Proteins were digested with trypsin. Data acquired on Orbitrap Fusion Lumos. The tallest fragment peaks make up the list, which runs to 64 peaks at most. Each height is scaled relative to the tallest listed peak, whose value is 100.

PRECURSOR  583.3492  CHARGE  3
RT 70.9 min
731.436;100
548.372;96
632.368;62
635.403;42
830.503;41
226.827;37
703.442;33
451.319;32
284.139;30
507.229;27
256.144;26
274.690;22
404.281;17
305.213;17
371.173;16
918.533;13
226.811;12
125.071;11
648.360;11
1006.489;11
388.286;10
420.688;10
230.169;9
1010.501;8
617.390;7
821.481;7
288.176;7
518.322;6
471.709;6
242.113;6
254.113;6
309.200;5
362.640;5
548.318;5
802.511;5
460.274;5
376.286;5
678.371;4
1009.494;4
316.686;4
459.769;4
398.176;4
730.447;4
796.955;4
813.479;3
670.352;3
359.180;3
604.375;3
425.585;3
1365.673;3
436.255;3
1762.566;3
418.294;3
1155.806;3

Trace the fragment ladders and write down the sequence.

The uncharged mass of the precursor at m/z 583.3492 (3+) is 1747.026 Da.

Series: y; read from: C-terminus; start: water plus a proton (19.018):
y1 451.319: +432.301 = K(+304.21)
y2 548.372: +97.053 = P
y3 635.403: +87.031 = S
y4 821.481: +186.078 = W
y5 918.533: +97.052 = P
Between the last y ion and the whole peptide (MH+): 829.50 = an unassigned stretch

Reading from the N-terminal end, the b series starts at a proton (1.007):
b1 404.281: +403.274 = V with the terminal +304.21
b2 518.322: +114.041 = N
b(n) 632.368: +114.046 = a gap consistent with N, or G + G
b(n) 731.436: +99.068 = V
b(n) 830.503: +99.067 = V

Sequence with mass gaps: [+304.2071]-VN[114.046 Da]VVPWSPK[+304.2071].

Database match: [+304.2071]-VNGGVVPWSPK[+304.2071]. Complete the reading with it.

114.046 Da is GG, whose residues add up to 114.043.
The whole peptide comes to 1747.028 Da, against 1747.026 measured.

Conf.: 99%
Peak assignments: 451.32 is y1; 548.37 is y2; 274.69 is y2++; 635.40 is y3; 821.48 is y4; 918.53 is y5; 459.77 is y5++; 404.28 is b1; 518.32 is b2; 632.37 is b4; 731.44 is b5; 830.50 is b6; 617.39 is y3-H2O; 309.20 is y3-H2O++; 813.48 is b6-NH3; 376.29 is a1; 604.38 is a4; 703.44 is a5; 802.51 is a6; 256.14 is internal PW-CO; 284.14 is internal PW; 371.17 is internal PWS; 305.21 is whole tag; 460.27 is y5++ M+1